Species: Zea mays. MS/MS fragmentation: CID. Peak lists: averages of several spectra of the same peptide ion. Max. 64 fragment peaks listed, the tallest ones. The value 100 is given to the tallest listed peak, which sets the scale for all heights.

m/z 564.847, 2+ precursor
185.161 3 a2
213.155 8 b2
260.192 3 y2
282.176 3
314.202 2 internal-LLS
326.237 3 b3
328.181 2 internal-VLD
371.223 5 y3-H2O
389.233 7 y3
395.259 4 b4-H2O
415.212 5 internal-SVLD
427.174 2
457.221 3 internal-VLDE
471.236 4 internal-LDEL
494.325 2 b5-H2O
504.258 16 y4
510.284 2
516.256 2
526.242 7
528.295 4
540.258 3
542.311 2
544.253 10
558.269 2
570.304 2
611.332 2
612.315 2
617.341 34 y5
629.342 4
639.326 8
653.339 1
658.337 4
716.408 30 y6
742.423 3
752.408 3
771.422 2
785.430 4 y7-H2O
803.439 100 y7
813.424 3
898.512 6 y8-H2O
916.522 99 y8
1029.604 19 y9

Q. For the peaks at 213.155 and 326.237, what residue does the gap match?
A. The match is leucine or isoleucine (L/I): gap 113.082, residue mass 113.084.

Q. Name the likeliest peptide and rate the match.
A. VLLSVLDELK (prob. 99%)

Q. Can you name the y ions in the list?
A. y2, y3, y4, y5, y6, y7, y8 and y9.

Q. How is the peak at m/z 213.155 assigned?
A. m/z 213.155 = b2; the first 2 residues (VL), charge 1+.

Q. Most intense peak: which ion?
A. What appears at m/z 803.439 is y7, namely the last 7 residues (SVLDELK), charge 1+.